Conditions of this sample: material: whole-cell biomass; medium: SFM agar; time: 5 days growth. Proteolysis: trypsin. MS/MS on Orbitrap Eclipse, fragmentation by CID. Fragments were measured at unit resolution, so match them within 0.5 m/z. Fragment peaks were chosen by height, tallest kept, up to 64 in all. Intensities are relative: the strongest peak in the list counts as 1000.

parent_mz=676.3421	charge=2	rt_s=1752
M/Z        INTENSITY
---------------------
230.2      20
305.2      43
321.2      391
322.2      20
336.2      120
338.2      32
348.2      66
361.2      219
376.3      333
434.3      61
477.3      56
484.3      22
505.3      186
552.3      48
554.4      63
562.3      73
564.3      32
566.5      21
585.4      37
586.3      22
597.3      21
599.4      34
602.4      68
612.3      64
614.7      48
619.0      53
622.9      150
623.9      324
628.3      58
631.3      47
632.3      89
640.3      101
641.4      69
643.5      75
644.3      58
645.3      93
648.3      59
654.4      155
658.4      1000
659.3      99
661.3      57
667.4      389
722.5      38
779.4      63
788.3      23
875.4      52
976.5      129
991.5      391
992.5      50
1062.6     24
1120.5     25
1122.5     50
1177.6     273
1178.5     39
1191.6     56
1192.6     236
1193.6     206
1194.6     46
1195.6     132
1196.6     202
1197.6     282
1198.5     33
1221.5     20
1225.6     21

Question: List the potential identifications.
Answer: (+304.21)-ATSTGGPDADR
P(correct): 0.99
Not ruled out: -

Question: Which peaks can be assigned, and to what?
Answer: b8 at 991.5 | parent-18^2 at 667.4 | b1 at 376.3 | b10 at 1177.6 | y3 at 361.2 | y10 at 976.5 | a1 at 348.2 | y6-18 at 612.3 | b6 at 779.4 | b2 at 477.3 | y9 at 875.4 | b8 iso1 at 992.5 | b10 iso1 at 1178.5 | b5 at 722.5 | b3 at 564.3 | b9 at 1062.6 | y8 at 788.3

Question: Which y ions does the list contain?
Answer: y3, y8, y9 and y10.